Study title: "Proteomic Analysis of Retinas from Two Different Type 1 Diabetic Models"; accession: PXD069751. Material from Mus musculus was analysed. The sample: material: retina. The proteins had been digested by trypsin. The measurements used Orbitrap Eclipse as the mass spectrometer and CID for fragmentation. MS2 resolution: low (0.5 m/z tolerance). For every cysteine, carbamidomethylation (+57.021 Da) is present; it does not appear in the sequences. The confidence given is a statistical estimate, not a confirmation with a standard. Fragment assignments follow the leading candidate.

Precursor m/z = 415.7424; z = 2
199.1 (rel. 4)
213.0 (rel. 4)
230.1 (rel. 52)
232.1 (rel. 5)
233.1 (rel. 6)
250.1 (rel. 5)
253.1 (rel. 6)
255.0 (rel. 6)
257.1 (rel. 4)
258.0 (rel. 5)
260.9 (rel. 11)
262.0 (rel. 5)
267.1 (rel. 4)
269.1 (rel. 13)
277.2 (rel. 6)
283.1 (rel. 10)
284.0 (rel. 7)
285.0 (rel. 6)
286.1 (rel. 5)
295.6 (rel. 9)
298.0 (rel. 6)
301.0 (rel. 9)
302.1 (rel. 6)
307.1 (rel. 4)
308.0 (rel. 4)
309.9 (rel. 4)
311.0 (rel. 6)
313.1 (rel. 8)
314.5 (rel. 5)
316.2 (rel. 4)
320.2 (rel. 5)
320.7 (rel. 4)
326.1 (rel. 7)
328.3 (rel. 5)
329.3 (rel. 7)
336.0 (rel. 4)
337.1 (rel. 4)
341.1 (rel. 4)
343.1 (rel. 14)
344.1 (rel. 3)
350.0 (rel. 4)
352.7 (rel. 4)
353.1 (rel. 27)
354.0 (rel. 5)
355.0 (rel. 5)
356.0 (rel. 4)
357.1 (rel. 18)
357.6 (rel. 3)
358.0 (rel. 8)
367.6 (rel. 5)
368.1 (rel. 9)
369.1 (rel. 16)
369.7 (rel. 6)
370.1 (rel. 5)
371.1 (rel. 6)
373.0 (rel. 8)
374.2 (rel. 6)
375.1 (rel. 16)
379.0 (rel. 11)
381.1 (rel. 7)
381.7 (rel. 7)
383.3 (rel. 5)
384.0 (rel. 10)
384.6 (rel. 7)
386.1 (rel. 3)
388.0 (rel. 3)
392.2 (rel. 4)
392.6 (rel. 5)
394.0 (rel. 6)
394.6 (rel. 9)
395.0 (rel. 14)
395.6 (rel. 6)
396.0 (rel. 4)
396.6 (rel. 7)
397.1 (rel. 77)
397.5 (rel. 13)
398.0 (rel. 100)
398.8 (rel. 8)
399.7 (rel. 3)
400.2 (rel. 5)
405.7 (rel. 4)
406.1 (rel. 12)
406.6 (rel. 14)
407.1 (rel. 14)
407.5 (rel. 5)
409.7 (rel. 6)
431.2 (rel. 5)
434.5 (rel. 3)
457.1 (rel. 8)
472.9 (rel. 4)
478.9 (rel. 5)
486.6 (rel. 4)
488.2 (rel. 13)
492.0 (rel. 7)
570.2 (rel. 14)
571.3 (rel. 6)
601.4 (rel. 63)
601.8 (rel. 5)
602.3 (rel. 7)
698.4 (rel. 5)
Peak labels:
* 230.1 = y2
* 343.1 = y3
* 400.2 = y4
* 457.1 = y5
* 570.2 = y6
* 260.9 = b2
* 374.2 = b3
* 431.2 = b4
* 488.2 = b5
* 601.4 = b6
* 698.4 = b7
* 406.6 = prec-H2O++
* 571.3 = y6 M+1
Candidate sequences:
  LFIGGLPN (99%)
Calculated mass: 829.4698 Da | Precursor error: +0.6 ppm | Protein's organism: Mus musculus | Observed mass: 829.470 Da | Specificity: one end was not made by the enzyme